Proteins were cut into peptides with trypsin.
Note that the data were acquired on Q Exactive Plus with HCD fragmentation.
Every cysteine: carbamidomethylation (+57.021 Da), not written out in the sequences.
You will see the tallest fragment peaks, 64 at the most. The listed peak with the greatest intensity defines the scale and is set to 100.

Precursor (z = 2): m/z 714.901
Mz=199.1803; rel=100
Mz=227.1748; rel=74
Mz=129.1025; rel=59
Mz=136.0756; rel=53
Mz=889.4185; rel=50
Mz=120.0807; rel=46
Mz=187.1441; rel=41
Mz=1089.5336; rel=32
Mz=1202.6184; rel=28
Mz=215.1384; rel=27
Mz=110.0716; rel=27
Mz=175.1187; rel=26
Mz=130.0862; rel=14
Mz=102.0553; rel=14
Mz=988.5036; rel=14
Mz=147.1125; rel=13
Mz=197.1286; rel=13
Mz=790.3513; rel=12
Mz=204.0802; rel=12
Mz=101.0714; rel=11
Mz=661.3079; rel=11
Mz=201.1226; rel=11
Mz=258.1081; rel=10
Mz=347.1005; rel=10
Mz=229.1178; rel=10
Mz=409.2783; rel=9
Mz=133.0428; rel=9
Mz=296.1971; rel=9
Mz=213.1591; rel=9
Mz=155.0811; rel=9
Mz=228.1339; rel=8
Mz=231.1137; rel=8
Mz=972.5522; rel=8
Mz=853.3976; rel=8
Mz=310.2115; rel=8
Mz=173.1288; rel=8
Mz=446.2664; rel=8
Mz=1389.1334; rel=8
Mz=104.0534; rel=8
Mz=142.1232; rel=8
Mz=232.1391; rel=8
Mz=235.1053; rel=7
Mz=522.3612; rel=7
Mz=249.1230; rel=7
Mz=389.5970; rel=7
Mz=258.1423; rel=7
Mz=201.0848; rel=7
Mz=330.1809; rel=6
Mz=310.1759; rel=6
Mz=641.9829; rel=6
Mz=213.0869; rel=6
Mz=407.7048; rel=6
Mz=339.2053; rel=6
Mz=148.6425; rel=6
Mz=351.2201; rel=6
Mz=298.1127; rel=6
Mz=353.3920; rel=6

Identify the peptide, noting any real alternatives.
IIITVVEEQEQK - 99%

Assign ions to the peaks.
a2 (199.1803), b2 (227.1748), y1-H2O (129.1025), y7 (889.4185), y9 (1089.5336), y10 (1202.6184), y1-NH3 (130.0862), imm(E) (102.0553), y8 (988.5036), y1 (147.1125), y6 (790.3513), imm(Q) (101.0714), y5 (661.3079), b5-H2O (522.3612), y2-NH3 (258.1423)